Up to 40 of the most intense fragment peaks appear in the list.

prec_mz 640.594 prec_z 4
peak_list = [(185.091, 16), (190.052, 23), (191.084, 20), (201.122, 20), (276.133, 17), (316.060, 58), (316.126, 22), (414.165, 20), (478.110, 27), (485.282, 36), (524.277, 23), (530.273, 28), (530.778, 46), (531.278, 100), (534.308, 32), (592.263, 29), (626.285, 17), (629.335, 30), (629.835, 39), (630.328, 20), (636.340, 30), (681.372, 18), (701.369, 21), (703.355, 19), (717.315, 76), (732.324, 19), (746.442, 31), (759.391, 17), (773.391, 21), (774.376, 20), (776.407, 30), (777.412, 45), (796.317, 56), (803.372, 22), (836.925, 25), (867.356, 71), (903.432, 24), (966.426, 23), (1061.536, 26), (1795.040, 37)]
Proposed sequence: ETEQRLLQEAHDLHLSSLQLAK
Estimated probability: 0.60
Precursor neutral mass: 2558.347 Da
Labelled peaks: {"y7": 746.442, "y12^2+": 681.372, "y2-NH3": 201.122, "y15-NH3^2+": 836.925, "b5-H2O": 626.285, "b13-H2O^2+": 773.391, "parent-NH3^4+": 636.340}

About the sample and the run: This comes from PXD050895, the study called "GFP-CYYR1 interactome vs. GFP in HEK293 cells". Species of origin: Homo sapiens. Sample conditions: strain: HEK293; material: cell lysate; extract: GFP-Trap affinity pull-down. Enzyme used for proteolysis: trypsin. Peptides were fragmented with HCD and the spectra were recorded on Q Exactive HF-X.